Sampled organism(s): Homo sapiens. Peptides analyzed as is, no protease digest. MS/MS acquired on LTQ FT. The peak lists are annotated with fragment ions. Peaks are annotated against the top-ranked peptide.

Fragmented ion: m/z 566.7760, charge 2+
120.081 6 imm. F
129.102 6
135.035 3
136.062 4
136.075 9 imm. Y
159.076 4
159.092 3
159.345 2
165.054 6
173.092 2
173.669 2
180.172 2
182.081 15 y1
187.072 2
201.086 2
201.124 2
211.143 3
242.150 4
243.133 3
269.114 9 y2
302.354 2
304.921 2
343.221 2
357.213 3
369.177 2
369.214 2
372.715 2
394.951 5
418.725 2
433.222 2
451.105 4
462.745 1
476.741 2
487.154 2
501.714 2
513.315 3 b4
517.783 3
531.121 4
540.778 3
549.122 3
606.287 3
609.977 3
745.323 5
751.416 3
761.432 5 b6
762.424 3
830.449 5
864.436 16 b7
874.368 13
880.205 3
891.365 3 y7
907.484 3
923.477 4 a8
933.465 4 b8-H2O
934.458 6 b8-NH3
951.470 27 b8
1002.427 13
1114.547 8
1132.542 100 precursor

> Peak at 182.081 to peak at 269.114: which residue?
The step is 87.033; serine (S) has residue mass 87.032 and matches it.

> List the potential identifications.
#1 KIRDTFCSY (99%)

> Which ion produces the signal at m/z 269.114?
That's y2 at m/z 269.114, in other words the last 2 residues (SY), charge 1+.